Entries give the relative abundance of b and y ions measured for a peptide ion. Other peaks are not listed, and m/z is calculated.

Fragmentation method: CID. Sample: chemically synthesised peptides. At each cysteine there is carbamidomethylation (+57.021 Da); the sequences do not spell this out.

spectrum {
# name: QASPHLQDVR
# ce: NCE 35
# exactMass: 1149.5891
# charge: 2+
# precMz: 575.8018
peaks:
175.119,"6" y1
200.103,"5" b2
261.127,"2" b5(2+)
274.187,"100" y2
287.135,"1" b3
315.682,"2" y5(2+)
317.669,"1" b6(2+)
381.698,"3" b7(2+)
384.188,"5" b4
384.212,"5" y6(2+)
389.214,"5" y3
432.738,"4" y7(2+)
439.212,"1" b8(2+)
476.254,"15" y8(2+)
517.273,"10" y4
521.247,"11" b5
630.357,"4" y5
634.331,"5" b6
762.389,"6" b7
767.416,"5" y6
864.469,"14" y7
877.416,"47" b8
951.501,"6" y8
976.485,"4" b9
1022.538,"2" y9
}

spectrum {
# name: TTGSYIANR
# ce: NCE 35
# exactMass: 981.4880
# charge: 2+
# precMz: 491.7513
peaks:
175.119,"14" y1
203.103,"30" b2
260.124,"1" b3
289.162,"10" y2
318.677,"3" y5(2+)
347.156,"8" b4
360.199,"33" y3
362.193,"1" y6(2+)
390.704,"4" y7(2+)
441.227,"8" y8(2+)
473.283,"40" y4
510.219,"8" b5
623.304,"11" b6
636.346,"22" y5
694.341,"3" b7
723.378,"10" y6
780.400,"100" y7
808.384,"1" b8
881.448,"1" y8
}

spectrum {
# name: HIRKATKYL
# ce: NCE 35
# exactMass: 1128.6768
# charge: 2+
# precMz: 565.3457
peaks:
251.150,"11" b2
295.165,"12" y2
407.251,"3" b3
418.267,"78" b7(2+)
423.260,"8" y3
496.816,"6" y8(2+)
499.798,"100" b8(2+)
524.308,"6" y4
535.346,"12" b4
595.345,"2" y5
606.383,"5" b5
707.431,"7" b6
835.526,"25" b7
879.541,"11" y7
992.625,"3" y8
998.589,"1" b8
}

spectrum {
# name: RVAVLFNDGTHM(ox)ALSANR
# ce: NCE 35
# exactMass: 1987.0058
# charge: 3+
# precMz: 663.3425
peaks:
213.645,"1" b4(2+)
256.177,"1" b2
270.187,"2" b5(2+)
289.162,"2" y2
316.180,"1" y6(2+)
327.214,"2" b3
360.199,"6" y3
389.697,"2" y7(2+)
426.282,"25" b4
447.231,"29" y4
458.227,"33" y8(2+)
458.256,"33" b8(2+)
486.767,"2" b9(2+)
508.751,"5" y9(2+)
537.261,"61" y10(2+)
537.291,"61" b10(2+)
539.366,"14" b5
560.315,"26" y5
594.775,"7" y11(2+)
605.820,"39" b11(2+)
631.352,"66" y6
651.796,"27" y12(2+)
679.338,"22" b12(2+)
686.435,"8" b6
714.856,"41" b13(2+)
725.331,"7" y13(2+)
771.398,"25" b14(2+)
778.388,"30" y7
781.873,"3" y14(2+)
800.478,"9" b7
814.914,"7" b15(2+)
831.407,"5" y15(2+)
850.433,"4" b16(2+)
866.925,"5" y16(2+)
907.454,"9" b17(2+)
915.447,"100" y8
915.505,"100" b8
916.460,"57" y17(2+)
972.526,"8" b9
1016.494,"1" y9
1073.516,"29" y10
1073.574,"29" b10
1188.543,"2" y11
1210.633,"1" b11
1302.586,"1" y12
1449.654,"1" y13
1562.738,"1" y14
}

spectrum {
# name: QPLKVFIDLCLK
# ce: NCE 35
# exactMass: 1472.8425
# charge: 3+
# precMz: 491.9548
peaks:
147.113,"2" y1
226.119,"1" b2
234.152,"1" b4(2+)
260.197,"3" y2
267.159,"3" y4(2+)
324.673,"18" y5(2+)
339.203,"1" b3
357.221,"1" b6(2+)
381.215,"28" y6(2+)
413.763,"2" b7(2+)
420.228,"15" y3
454.749,"13" y7(2+)
467.298,"3" b4
471.276,"1" b8(2+)
504.283,"33" y8(2+)
527.818,"1" b9(2+)
533.312,"28" y4
566.366,"1" b5
568.331,"15" y9(2+)
624.873,"11" y10(2+)
648.339,"100" y5
664.376,"4" b11(2+)
673.399,"2" y11(2+)
713.434,"1" b6
761.423,"45" y6
826.519,"1" b7
908.491,"3" y7
1007.559,"1" y8
}

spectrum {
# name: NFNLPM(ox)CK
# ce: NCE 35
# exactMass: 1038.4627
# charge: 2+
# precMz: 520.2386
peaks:
147.113,"1" y1
262.119,"40" b2
276.119,"1" y4(2+)
307.143,"3" y2
332.661,"1" y5(2+)
376.162,"17" b3
389.683,"2" y6(2+)
454.179,"3" y3
463.217,"15" y7(2+)
489.246,"55" b4
551.232,"100" y4
586.298,"1" b5
664.316,"30" y5
733.334,"2" b6
778.359,"92" y6
893.364,"3" b7
925.427,"1" y7
}

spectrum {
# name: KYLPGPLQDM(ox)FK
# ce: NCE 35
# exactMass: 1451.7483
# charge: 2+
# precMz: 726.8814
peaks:
292.166,"3" b2
294.181,"1" y2
385.234,"1" b7(2+)
399.197,"1" y6(2+)
405.250,"25" b3
441.217,"7" y3
447.723,"1" y7(2+)
449.263,"1" b8(2+)
476.234,"1" y8(2+)
502.302,"1" b4
524.760,"26" y9(2+)
556.244,"3" y4
559.324,"3" b5
580.294,"1" b10(2+)
581.302,"21" y10(2+)
653.829,"1" b11(2+)
656.377,"1" b6
662.834,"2" y11(2+)
684.302,"2" y5
769.461,"1" b7
797.386,"1" y6
894.439,"6" y7
897.519,"2" b8
951.460,"7" y8
1012.546,"9" b9
1048.513,"100" y9
1159.582,"1" b10
1161.597,"11" y10
1306.650,"2" b11
1324.661,"8" y11
}

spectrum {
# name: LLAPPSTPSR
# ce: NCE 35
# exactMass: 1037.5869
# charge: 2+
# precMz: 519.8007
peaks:
175.119,"1" y1
227.175,"11" b2
262.151,"1" y2
274.145,"1" y5(2+)
298.213,"9" b3
322.672,"1" y6(2+)
359.204,"3" y3
371.198,"100" y7(2+)
395.265,"1" b4
406.717,"38" y8(2+)
460.251,"1" y4
463.259,"3" y9(2+)
492.318,"2" b5
547.283,"1" y5
579.350,"1" b6
644.336,"6" y6
680.398,"2" b7
741.389,"21" y7
777.451,"2" b8
812.426,"17" y8
864.483,"1" b9
925.510,"1" y9
}

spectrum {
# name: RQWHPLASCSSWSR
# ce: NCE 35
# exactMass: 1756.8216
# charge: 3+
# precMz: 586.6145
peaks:
175.119,"1" y1
236.127,"1" b3(2+)
262.151,"2" y2
268.135,"1" y4(2+)
285.167,"1" b2
304.656,"13" b4(2+)
353.183,"11" b5(2+)
391.666,"1" y6(2+)
409.725,"36" b6(2+)
435.182,"1" y7(2+)
445.243,"32" b7(2+)
448.230,"4" y3
470.701,"1" y8(2+)
471.246,"5" b3
488.759,"6" b8(2+)
527.243,"2" y9(2+)
535.262,"7" y4
568.775,"5" b9(2+)
575.769,"49" y10(2+)
608.305,"100" b4
612.291,"2" b10(2+)
622.294,"16" y5
644.299,"2" y11(2+)
655.807,"1" b11(2+)
705.358,"1" b5
737.338,"1" y12(2+)
748.846,"1" b12(2+)
782.325,"13" y6
792.362,"3" b13(2+)
801.368,"2" y13(2+)
818.442,"2" b6
869.357,"33" y7
889.479,"2" b7
940.394,"52" y8
976.511,"1" b8
1053.478,"5" y9
1150.531,"6" y10
1223.574,"1" b10
}

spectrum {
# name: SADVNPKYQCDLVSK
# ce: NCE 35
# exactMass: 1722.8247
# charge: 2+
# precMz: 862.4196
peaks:
274.103,"19" b3
333.213,"11" y3
373.172,"15" b4
425.210,"3" y7(2+)
446.297,"31" y4
487.215,"13" b5
502.246,"1" b9(2+)
561.324,"12" y5
582.261,"3" b10(2+)
584.267,"5" b6
619.316,"46" y10(2+)
639.775,"17" b11(2+)
712.362,"7" b7
721.355,"13" y6
725.872,"45" y12(2+)
783.385,"31" y13(2+)
789.367,"14" b14(2+)
849.413,"18" y7
875.426,"12" b8
1003.484,"8" b9
1012.477,"41" y8
1140.572,"8" y9
1163.515,"12" b10
1237.625,"100" y10
1278.542,"26" b11
1351.667,"31" y11
1391.626,"11" b12
1450.736,"3" y12
1490.694,"24" b13
1577.726,"5" b14
}